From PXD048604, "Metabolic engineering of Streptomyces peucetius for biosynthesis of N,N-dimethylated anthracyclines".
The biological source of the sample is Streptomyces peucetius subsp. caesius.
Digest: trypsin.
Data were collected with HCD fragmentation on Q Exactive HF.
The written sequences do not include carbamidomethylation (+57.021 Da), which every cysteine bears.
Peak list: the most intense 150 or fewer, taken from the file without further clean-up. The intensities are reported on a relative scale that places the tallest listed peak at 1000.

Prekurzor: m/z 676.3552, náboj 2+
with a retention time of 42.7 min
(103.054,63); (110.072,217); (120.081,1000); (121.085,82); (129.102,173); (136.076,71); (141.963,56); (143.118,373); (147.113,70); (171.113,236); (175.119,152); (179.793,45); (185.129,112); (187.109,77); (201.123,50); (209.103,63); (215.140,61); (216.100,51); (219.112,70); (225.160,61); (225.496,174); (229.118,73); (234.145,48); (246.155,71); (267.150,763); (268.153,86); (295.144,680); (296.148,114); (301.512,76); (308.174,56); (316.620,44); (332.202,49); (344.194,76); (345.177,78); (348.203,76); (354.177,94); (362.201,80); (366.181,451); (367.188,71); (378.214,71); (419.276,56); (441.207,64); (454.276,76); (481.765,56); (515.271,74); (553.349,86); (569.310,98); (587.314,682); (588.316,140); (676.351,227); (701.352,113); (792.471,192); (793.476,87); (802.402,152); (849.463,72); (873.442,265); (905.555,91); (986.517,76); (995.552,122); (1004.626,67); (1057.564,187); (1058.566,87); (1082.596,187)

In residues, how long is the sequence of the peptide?
The peptide has 13 residues.

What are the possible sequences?
FFALATNPGAQSK
Posterior probability: 99%

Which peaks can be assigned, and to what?
ion	m/z
imm F	120.081
a2	267.150
y6	587.314
b2	295.144
b3	366.181
y9	873.442
p^2	676.351
y11	1057.564
y1-H2O	129.102
y8	802.402
y6 isotope	588.316
b2 isotope	296.148
y7	701.352
int(AL)	185.129
y6-H2O	569.310
int(PGAQ)	354.177
y11 isotope	1058.566
a2 isotope	268.153
imm F isotope	121.085
y3	362.201
y3-NH3	345.177
y10	986.517
y3-H2O	344.194
b3 isotope	367.188
y1	147.113
int(FA)	219.112
int(PGAQS)	441.207
int(TN)	216.100
y2	234.145

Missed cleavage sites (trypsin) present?
None.

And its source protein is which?
ABC transporter substrate-binding protein (OGH68_27020, A0ABY6IFP2), residues 304 to 316.